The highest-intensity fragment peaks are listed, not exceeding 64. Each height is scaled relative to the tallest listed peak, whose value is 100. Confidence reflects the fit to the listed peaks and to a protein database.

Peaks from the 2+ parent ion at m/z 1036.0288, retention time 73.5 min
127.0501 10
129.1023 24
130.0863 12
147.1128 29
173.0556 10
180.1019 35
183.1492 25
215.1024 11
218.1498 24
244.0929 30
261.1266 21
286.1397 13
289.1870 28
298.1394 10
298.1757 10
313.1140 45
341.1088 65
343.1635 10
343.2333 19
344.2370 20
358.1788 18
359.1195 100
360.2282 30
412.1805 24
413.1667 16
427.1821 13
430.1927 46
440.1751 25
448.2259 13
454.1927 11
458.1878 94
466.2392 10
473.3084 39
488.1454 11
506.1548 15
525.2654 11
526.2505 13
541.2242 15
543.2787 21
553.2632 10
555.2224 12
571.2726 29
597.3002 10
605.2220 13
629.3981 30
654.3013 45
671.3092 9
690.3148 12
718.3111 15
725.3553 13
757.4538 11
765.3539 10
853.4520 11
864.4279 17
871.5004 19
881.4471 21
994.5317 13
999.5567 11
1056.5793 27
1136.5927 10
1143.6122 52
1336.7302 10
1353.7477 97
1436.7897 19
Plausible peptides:
1. N(deam)GADVIM(ox)PISGGANQGVLAAAK, confident, 99%
Modifications: deamidation on N1 and oxidation on M7
Theoretical neutral mass: 2070.0416 Da
Mass error: +0.7 ppm
Explained intensity: 67%
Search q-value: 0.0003
From protein: Lipoprotein, putative (TDE_0951, Q73P48)
Location: 229-250
Neutral mass: 2070.043 Da
Residues the ladder does not order: N1-G2, P8-I9, G12-A13, G16-V17
Matched peaks: y1 = 147.1128 | y2 = 218.1498 | y3 = 289.1870 | y4 = 360.2282 | y5 = 473.3084 | y7 = 629.3981 | y8 = 757.4538 | y9 = 871.5004 | y11 = 999.5567 | y12 = 1056.5793 | y13 = 1143.6122 | y15 = 1353.7477 | b2 = 173.0556 | b3 = 244.0929 | b4 = 359.1195 | b5 = 458.1878 | b6 = 571.2726 | b7 = 718.3111 | y1-18 = 129.1023 | y1-17 = 130.0863 | y15-17 = 1336.7302 | y16-64 = 1436.7897 | b4-18 = 341.1088 | b5-18 = 440.1751 | b6-18 = 553.2632 | a5 = 430.1927 | a6 = 543.2787 | a7 = 690.3148 | int DV = 215.1024 | int IM(ox) = 261.1266 | int ADV = 286.1397 | int PIS = 298.1757 | int GADV = 343.1635 | int IM(ox)P = 358.1788

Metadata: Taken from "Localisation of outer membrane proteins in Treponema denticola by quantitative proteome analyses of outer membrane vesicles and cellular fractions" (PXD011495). Sample: Treponema denticola ATCC 35405. Experimental condition: strain: ATCC 35405. Proteins were digested with trypsin. Measurements were performed with Q Exactive as the instrument.